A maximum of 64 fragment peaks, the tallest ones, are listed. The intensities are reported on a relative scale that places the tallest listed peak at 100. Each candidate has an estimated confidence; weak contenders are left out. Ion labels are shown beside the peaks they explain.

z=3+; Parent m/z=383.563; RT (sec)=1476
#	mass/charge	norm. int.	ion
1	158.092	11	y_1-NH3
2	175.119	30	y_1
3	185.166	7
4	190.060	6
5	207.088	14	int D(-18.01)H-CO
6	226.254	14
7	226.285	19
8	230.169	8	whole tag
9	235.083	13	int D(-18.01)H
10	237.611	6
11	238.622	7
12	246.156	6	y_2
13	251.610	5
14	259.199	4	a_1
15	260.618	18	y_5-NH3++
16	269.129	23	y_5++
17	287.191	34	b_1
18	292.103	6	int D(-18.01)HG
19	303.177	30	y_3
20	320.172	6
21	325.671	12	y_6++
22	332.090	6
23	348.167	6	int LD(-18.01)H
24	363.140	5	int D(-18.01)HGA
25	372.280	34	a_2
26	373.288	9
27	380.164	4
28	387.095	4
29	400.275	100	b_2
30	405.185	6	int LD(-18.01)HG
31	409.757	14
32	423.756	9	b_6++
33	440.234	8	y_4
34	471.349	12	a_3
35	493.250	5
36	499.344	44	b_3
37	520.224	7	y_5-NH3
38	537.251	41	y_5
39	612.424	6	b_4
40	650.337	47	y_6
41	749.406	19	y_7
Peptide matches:
1. (+229.16)-GLVLD(-18.01)HGAR 90%
Modifications: a TMT 6/10/11-plex tag on the N-terminus and dehydration on D5; Molecular formula: C48[13C]4H86N15[15N]O13; Theoretical neutral mass: 1147.6665 Da; Intensity explained: 83%; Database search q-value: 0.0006; Stretches of unproven order: none

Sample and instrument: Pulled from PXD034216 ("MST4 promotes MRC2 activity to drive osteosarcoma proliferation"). The sample was sourced from Homo sapiens. Sample conditions: strain: SaOS-2; material: osteosarcoma cells; tmt mix: MST4 overexpression and empty vector control, three replicates each. The enzyme used for digestion was trypsin. Instrument used: Orbitrap Fusion. Fragmentation used: HCD.